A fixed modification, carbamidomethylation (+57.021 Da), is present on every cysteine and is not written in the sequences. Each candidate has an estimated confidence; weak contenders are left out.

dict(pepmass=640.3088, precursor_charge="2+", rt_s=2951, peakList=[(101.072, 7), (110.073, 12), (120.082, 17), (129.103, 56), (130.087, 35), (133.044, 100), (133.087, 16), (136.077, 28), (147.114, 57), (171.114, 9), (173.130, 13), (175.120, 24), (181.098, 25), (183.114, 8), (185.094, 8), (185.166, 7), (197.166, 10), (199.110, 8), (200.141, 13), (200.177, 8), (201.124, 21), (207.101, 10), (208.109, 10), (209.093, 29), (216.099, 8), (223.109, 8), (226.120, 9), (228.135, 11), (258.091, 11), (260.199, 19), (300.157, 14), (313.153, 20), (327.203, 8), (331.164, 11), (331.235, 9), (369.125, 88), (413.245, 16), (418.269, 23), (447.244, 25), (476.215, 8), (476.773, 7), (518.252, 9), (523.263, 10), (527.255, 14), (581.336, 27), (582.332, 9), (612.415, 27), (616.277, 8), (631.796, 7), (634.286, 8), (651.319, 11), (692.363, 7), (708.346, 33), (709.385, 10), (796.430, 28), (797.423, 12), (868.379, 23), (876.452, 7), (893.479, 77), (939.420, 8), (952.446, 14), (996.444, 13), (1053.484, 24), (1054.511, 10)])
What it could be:
1. Q(+0.98)PCPSQYSAIK	98%
Modified residues: deamidation on Q1; Elemental formula: C55H86N14O19S; Precursor mass error: +9.1 ppm; Intensity explained: 60%; Bonds covered: 9 of 10; From protein: 3'(2'),5'-bisphosphate nucleotidase 1 (BPNT1, O95861); Residues: 98-108; Protein's organism: Homo sapiens; Measured neutral mass: 1278.603 Da
What each peak is:
m/z 101.072: Q immonium
m/z 129.103: y1-H2O
m/z 130.087: y1-NH3
m/z 133.044: C(cam) immonium
m/z 136.077: Y immonium
m/z 147.114: y1
m/z 185.094: int(PS)
m/z 199.110: a2
m/z 209.093: b2-H2O
m/z 216.099: int(SQ)
m/z 258.091: int(PC)
m/z 260.199: y2
m/z 313.153: int(PSQ)
m/z 331.235: y3
m/z 369.125: b3-H2O
m/z 418.269: y4
m/z 447.244: y8^2+
m/z 476.215: int(PSQY)
m/z 518.252: y9-H2O^2+
m/z 527.255: y9^2+
m/z 581.336: y5
m/z 631.796: prec-NH3^2+
m/z 634.286: int(PSQYSA)
m/z 692.363: y6-NH3
m/z 709.385: y6
m/z 796.430: y7
m/z 876.452: y8-NH3
m/z 893.479: y8

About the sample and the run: Organism(s): Homo sapiens. Recorded for this sample: method: Q Exactive, LC-MS/MS. The protease used was trypsin. Fragmentation: HCD.